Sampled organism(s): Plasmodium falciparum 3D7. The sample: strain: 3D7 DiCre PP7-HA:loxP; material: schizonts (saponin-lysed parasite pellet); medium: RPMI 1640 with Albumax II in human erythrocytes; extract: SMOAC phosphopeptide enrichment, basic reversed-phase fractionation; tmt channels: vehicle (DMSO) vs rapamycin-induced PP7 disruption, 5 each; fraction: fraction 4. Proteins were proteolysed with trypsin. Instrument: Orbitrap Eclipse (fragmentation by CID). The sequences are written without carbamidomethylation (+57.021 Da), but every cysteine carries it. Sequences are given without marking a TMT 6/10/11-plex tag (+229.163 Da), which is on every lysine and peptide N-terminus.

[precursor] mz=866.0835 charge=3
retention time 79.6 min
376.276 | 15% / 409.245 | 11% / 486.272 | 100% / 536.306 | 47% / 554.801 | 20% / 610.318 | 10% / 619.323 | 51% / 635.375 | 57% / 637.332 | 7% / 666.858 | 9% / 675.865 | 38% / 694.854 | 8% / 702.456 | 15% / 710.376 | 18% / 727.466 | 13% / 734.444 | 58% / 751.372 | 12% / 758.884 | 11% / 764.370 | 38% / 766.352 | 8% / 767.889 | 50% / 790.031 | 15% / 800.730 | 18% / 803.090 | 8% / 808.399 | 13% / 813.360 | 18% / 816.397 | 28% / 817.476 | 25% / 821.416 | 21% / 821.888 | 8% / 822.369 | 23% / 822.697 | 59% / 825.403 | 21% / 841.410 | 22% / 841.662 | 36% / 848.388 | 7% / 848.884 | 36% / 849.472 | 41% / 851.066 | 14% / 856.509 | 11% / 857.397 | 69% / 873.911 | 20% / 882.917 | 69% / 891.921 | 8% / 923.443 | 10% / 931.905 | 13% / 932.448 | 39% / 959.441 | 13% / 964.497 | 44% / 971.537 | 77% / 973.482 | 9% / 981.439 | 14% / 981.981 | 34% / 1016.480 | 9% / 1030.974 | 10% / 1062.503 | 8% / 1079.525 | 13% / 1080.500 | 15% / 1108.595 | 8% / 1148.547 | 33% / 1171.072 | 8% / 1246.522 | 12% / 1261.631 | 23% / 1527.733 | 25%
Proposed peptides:
- RVLEEDHEIS[Phospho]DDDVVCK (secure, 99%)
Mods: phosphorylation on S10
Share of listed intensity explained: 65%
Bond coverage: 13 of 16
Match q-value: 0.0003
Protein: Pre-mRNA-splicing factor CWC24, putative (PF3D7_1443800, Q8IL33)
Species: Plasmodium falciparum
Measured neutral mass: 2595.229 Da
Stretches of unproven order: R1-E4
Assignments:
376.276  y1
486.272  b6^2
536.306  y2
554.801  b7^2
610.318  b8-18^2
619.323  b8^2
635.375  y3
666.858  b9-18^2
675.865  b9^2
710.376  b10-98^2
727.466  b4
734.444  y4
764.370  y11-98^2
767.889  b11-98^2
813.360  y11^2
821.888  y12-98^2
825.403  b12-98^2
849.472  y5
856.509  b5
882.917  b13-98^2
931.905  b13^2
932.448  b14-98^2
964.497  y6
971.537  b6
981.439  b14^2
981.981  b15-98^2
1030.974  b15^2
1062.503  y7-17
1079.525  y7
1108.595  b7
1148.547  y8-98
1246.522  y8
1261.631  y9-98
1527.733  y11-98